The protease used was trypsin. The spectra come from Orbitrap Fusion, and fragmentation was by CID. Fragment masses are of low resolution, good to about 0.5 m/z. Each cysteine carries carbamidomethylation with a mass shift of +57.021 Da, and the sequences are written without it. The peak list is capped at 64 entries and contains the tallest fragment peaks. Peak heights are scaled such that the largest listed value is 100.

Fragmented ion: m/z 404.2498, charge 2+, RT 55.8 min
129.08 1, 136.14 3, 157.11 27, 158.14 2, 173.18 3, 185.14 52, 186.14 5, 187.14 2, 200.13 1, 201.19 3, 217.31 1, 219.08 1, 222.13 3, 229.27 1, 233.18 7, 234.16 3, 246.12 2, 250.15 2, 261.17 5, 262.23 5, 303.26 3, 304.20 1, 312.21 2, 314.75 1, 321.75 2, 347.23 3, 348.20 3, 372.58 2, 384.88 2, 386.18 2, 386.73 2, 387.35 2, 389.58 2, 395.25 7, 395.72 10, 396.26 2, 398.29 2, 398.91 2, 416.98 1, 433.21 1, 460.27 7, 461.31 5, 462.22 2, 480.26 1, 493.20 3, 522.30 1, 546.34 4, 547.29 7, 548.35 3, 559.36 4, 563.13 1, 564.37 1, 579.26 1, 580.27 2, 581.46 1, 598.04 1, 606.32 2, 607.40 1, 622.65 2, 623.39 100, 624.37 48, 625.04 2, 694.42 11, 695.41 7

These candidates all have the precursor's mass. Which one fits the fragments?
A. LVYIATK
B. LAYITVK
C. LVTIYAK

Candidate B. Matched ions (b and y): 2 for A, 9 for B and 2 for C.

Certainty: 0.99
Assignments: 136.14: imm. Y, 157.11: a2, 185.14: b2, 246.12: y2, 312.21: y5^2+, 347.23: y3, 395.25: p-18^2+, 460.27: y4, 461.31: b4, 462.22: b4 isotope, 623.39: y5, 624.37: y5 isotope, 694.42: y6